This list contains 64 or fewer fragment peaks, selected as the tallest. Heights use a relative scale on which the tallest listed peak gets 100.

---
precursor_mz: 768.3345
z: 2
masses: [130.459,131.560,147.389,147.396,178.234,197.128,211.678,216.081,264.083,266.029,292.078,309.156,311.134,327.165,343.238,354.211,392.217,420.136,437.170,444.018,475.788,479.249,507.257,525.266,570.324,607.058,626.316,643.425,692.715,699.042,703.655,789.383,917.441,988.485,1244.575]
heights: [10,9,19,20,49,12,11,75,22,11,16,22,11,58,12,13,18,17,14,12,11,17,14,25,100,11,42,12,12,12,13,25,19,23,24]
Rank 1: C(+57.02)MQQAQYFSSGTK
Confidence: very high
Not ruled out: nothing close
Mass error: -0.0 ppm
Explained intensity: 25%
Bond coverage: 8 of 12
Source protein: Protein DIS3 homolog (LOC113500872, A0A7E5WAB7)
Residues: 750-762
Species: Trichoplusia ni
Neutral mass: 1534.654 Da
Peak annotations:
* 264.083 = a2
* 292.078 = b2
* 392.217 = y4
* 420.136 = b3
* 479.249 = y5
* 626.316 = y6
* 789.383 = y7
* 917.441 = y8
* 988.485 = y9

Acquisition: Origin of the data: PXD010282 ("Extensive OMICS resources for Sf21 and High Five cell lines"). The study's record names Spodoptera frugiperda and Trichoplusia ni. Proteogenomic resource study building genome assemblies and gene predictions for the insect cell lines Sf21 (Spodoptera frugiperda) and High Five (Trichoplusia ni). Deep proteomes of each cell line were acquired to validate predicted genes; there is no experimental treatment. Conditions of this sample: strain: High Five; material: cells; extract: tryptic peptides, high pH reversed-phase prefractionated; method: MaxQuant Andromeda peak list, HCD FTMS. The digestion used trypsin. Multiply charged fragments may be listed at their singly charged m/z, since the data were charge-deconvoluted.